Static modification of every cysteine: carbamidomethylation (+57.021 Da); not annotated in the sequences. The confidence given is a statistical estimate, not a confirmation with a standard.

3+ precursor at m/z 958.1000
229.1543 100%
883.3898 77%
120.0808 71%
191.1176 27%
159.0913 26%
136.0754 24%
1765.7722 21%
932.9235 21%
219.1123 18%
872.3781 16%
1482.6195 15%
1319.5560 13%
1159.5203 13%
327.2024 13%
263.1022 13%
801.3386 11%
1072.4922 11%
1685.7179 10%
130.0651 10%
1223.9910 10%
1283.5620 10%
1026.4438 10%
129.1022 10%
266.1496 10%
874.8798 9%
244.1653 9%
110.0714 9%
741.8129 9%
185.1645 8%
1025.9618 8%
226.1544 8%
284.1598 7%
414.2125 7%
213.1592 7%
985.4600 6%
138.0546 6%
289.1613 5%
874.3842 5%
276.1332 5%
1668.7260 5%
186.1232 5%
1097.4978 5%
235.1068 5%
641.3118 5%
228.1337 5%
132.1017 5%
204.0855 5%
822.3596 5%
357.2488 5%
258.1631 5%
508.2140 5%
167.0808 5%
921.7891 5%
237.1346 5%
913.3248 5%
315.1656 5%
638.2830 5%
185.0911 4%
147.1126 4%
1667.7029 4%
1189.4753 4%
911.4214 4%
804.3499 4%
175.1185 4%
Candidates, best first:
#1 FDTGSSNLWVPSVYCSSLACTNHNR | 99%
Modified residues: only the fixed ones; Elemental formula: C122H182N36O41S2; Theoretical neutral mass: 2871.2705 Da; Error: +2.7 ppm; Measured neutral mass: 2871.278 Da; Residues whose order the peaks leave open: F1-D2, T3-L8, S12-V13, T21-H23
Explained peaks:
- imm(H), 110.0714
- imm(F), 120.0808
- imm(Y), 136.0754
- imm(W), 159.0913
- internal-PS-H2O, 167.0808
- y1, 175.1185
- internal-PS, 185.0911
- internal-NL, 228.1337
- a2, 235.1068
- b2, 263.1022
- internal-VPS-H2O, 266.1496
- internal-VPS, 284.1598
- y2, 289.1613
- internal-SNL, 315.1656
- internal-NLW, 414.2125
- y5, 641.3118
- y12^2+, 741.8129
- y6, 801.3386
- b8-H2O, 804.3499
- b8, 822.3596
- y7, 872.3781
- y15-H2O^2+, 874.3842
- y15-NH3^2+, 874.8798
- y15^2+, 883.3898
- y16^2+, 932.9235
- y8, 985.4600
- y17^2+, 1025.9618
- y9, 1072.4922
- y10, 1159.5203
- b23-H2O^2+, 1283.5620
- y11, 1319.5560
- y12, 1482.6195
- y14, 1668.7260
- y15, 1765.7722

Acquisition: The biological source of the sample is Homo sapiens. Experimental condition: material: urine; clinical group: healthy; extract: protein fraction (ultrafiltration retentate, digested); fraction: fraction 6; method: LC-MS/MS, Q Exactive. Ion dissociation was performed by HCD.